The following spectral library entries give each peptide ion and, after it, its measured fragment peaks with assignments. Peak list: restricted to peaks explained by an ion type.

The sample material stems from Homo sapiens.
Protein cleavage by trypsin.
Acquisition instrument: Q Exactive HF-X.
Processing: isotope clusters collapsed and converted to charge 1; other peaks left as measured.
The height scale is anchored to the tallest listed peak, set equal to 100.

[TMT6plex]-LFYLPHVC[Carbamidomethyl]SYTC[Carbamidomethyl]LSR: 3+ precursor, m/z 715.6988
110.072:52 = H immonium
112.087:4 = R-NH3 immonium
120.081:54 = F immonium
133.043:4 = C(cam) immonium
136.076:27 = Y immonium
158.093:5 = y1-NH3
175.119:17 = y1
230.171:100 = cleaved tag
315.260:9 = a1
343.255:22 = b1
490.324:27 = b2
625.392:7 = a3
653.388:59 = b3
738.479:4 = a4
766.473:53 = b4
886.412:9 = y7
1000.585:5 = b6
1046.443:24 = y8
1145.510:15 = y9
1282.568:4 = y10
1379.621:5 = y11
Confidence: 99%

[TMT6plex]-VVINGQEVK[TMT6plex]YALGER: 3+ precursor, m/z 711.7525
101.071:4 = Q immonium
102.055:5 = E immonium
112.087:5 = R-NH3 immonium
136.076:11 = Y immonium
158.093:7 = y1-NH3
171.113:2 = internal LG
172.072:3 = internal NG
175.120:40 = y1
185.165:4 = internal VI-CO
187.072:3 = internal GE
213.160:2 = internal VI
230.171:90 = cleaved tag
301.245:22 = a1
329.240:39 = b1
344.157:4 = y3-NH3
361.184:5 = y3
400.313:4 = a2
428.308:31 = b2
457.243:3 = y4-NH3
474.269:5 = y4
513.398:2 = a3
541.393:15 = b3
545.306:6 = y5
655.437:8 = b4
708.370:7 = y6
840.519:4 = b6
969.559:8 = b7
1065.633:4 = y7
1068.634:3 = b8
1164.697:12 = y8
1293.741:4 = y9
1408.865:2 = b9-NH3
1425.890:15 = b9
1478.821:13 = y11
1560.959:2 = a10
1575.841:7 = y12-NH3
1588.953:9 = b10
1592.865:17 = y12
1659.990:7 = b11
1705.950:16 = y13
1805.017:18 = y14
2133.251:100 = prec
Confidence: 99%

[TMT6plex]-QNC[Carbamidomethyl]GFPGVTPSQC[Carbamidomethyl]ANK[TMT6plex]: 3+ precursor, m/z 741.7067
101.071:12 = Q immonium
120.081:22 = F immonium
133.043:3 = C(cam) immonium
155.082:33 = internal PG
157.098:7 = internal GV
171.113:4 = internal TP-CO
185.093:7 = internal PS
199.108:5 = internal TP
201.124:6 = internal VT
216.098:6 = internal SQ
230.171:100 = cleaved tag
254.151:21 = internal PGV
295.141:11 = internal PSQ-H2O
313.152:8 = internal PSQ
330.235:4 = a1
355.198:9 = internal PGVT
358.230:18 = b1
376.277:34 = y1
472.273:6 = b2
473.181:3 = internal PSQC[Carbamidomethyl]
490.320:40 = y2
561.357:36 = y3
604.309:6 = a3
632.303:14 = b3
661.332:3 = a4
689.326:54 = b4
704.362:3 = y4-NH3
721.388:41 = y4
808.400:61 = a5
832.423:10 = y5-NH3
836.395:85 = b5
849.447:8 = y5
936.480:14 = y6
990.470:32 = b7
1016.513:4 = y7-NH3
1033.532:55 = y7
1061.543:10 = a8
1089.539:16 = b8
1134.582:9 = y8
1190.586:9 = b9
Confidence: 99%

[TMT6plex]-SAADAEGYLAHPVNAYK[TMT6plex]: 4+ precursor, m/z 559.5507
102.055:20 = E immonium
110.072:69 = H immonium
136.076:66 = Y immonium
230.171:100 = cleaved tag
311.173:4 = internal PVN
317.203:4 = b1
322.188:11 = internal LAH
376.277:40 = y1
382.210:3 = internal PVNA
388.240:10 = b2
459.277:11 = b3
539.341:12 = y2
574.305:64 = b4
610.379:5 = y3
645.343:18 = b5
724.421:7 = y4
747.386:4 = b13-H2O^2
774.385:4 = b6
823.492:3 = y5
831.406:6 = b7
920.543:30 = y6
Confidence: 99%

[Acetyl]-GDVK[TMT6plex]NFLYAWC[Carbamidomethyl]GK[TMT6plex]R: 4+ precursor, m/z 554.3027
100.040:8 = b1
112.087:3 = R-NH3 immonium
120.081:61 = F immonium
136.076:31 = Y immonium
158.093:2 = y1-NH3
159.092:18 = W immonium
175.120:13 = y1
187.108:15 = internal DV-CO
207.113:5 = internal YA-CO
215.067:14 = b2
215.104:3 = internal DV
230.171:100 = cleaved tag
234.124:9 = internal NF-CO
235.108:2 = internal YA
249.161:9 = internal LY-CO
262.120:5 = internal NF
277.156:7 = internal LY
286.141:18 = a3
314.136:8 = b3
347.118:2 = internal WC[Carbamidomethyl]
348.193:3 = internal LYA
366.706:2 = y4-NH3^2
375.204:3 = internal NFL
444.315:3 = internal K[TMT6plex]N-CO
457.335:4 = internal VK[TMT6plex]
472.310:19 = internal K[TMT6plex]N
571.379:4 = internal VK[TMT6plex]N
572.374:8 = y3-NH3
619.379:4 = internal K[TMT6plex]NF
643.400:4 = a4
671.395:32 = b4
732.405:9 = y4-NH3
749.432:9 = y4
757.444:5 = a5
785.438:29 = b5
904.513:4 = a6
918.484:9 = y5-NH3
932.507:15 = b6
935.512:17 = y5
989.522:7 = y6-NH3
1006.549:41 = y6
1152.587:4 = y7-NH3
1169.613:98 = y7
1282.697:69 = y8
1429.767:13 = y9
1526.781:4 = y10-NH3
1543.807:10 = y10
1884.044:7 = y11-NH3
1901.069:9 = y11
Confidence: 99%